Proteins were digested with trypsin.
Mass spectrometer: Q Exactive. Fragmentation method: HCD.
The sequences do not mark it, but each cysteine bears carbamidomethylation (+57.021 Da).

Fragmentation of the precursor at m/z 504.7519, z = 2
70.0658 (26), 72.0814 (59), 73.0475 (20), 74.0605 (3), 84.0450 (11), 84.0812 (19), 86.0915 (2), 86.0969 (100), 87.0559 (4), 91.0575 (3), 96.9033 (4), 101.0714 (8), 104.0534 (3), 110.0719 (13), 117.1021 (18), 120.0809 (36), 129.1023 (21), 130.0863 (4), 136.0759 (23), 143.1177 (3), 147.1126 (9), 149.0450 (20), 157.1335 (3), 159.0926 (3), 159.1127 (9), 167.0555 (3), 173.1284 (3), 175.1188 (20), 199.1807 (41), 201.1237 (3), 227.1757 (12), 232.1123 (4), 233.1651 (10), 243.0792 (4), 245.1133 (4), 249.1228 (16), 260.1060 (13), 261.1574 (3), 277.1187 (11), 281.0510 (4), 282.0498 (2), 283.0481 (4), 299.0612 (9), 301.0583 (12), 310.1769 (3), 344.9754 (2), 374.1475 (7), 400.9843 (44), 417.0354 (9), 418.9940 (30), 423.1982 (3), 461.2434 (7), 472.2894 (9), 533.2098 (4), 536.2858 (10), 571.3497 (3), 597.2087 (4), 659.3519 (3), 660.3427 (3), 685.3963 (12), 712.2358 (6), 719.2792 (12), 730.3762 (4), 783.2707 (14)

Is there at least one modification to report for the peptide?
Yes, as follows: oxidation on M7.

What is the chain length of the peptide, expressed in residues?
It contains 8 residues.

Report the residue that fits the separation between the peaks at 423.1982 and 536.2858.
Observed 113.0876, residue mass 113.0841, matched to leucine or isoleucine (L/I).

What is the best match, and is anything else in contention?
VCNVLTM[Oxidation]R
How sure: high, 99%
Close rivals: n/a

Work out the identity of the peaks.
{"86.0969": "L/I immonium", "72.0814": "V immonium", "175.1188": "y1", "260.1060": "b2", "685.3963": "y6-CH4SO", "536.2858": "y4", "472.2894": "y4-CH4SO", "461.2434": "internal VLTM[Oxidation]", "374.1475": "b3", "232.1123": "a2", "87.0559": "N immonium", "74.0605": "T immonium", "104.0534": "M immonium", "423.1982": "y3"}

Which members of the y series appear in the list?
y1, y3 and y4.

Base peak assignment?
For m/z 86.0969, the assignment is L/I immonium: the immonium ion of leucine or isoleucine.